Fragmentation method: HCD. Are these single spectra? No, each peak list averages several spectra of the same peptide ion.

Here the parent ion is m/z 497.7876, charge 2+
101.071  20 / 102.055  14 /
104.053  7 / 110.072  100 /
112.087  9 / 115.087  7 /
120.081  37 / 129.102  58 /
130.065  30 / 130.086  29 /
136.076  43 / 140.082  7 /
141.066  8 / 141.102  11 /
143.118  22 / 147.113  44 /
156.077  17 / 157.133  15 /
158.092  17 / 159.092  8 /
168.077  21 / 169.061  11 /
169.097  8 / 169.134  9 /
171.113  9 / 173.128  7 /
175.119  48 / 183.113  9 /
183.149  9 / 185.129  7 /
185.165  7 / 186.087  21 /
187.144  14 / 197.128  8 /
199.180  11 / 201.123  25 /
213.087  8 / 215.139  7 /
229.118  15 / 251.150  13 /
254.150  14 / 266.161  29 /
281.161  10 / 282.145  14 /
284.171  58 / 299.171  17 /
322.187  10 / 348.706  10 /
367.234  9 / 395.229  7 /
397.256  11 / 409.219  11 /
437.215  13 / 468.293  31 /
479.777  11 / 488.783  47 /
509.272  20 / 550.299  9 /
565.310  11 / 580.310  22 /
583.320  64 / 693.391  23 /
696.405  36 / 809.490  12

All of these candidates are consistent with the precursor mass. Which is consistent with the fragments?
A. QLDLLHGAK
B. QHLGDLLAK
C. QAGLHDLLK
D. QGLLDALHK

Which one? D, QGLLDALHK. Matched b and y ions per candidate: 1 for A, 1 for B, 1 for C and 10 for D.

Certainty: 0.99
Fragment matches: 147.113 -> y(1), 284.171 -> y(2), 397.256 -> y(3), 468.293 -> y(4), 583.320 -> y(5), 696.405 -> y(6), 348.706 -> y(6)²⁺, 809.490 -> y(7), 186.087 -> b(2), 299.171 -> b(3), 129.102 -> y(1)-H2O, 130.086 -> y(1)-NH3, 266.161 -> y(2)-H2O, 565.310 -> y(5)-H2O, 168.077 -> b(2)-H2O, 169.061 -> b(2)-NH3, 281.161 -> b(3)-H2O, 282.145 -> b(3)-NH3, 395.229 -> b(4)-NH3, 509.272 -> b(5)-H2O, 580.310 -> b(6)-H2O, 693.391 -> b(7)-H2O, 101.071 -> a(1), 158.092 -> a(2), 488.783 -> p-H2O²⁺, 143.118 -> internal GL-CO, 157.133 -> internal AL-CO, 171.113 -> internal GL, 185.129 -> internal AL, 201.123 -> internal LD-CO, 229.118 -> internal LD, 251.150 -> internal LH, 322.187 -> internal ALH, 437.215 -> internal DALH, 110.072 -> imm. H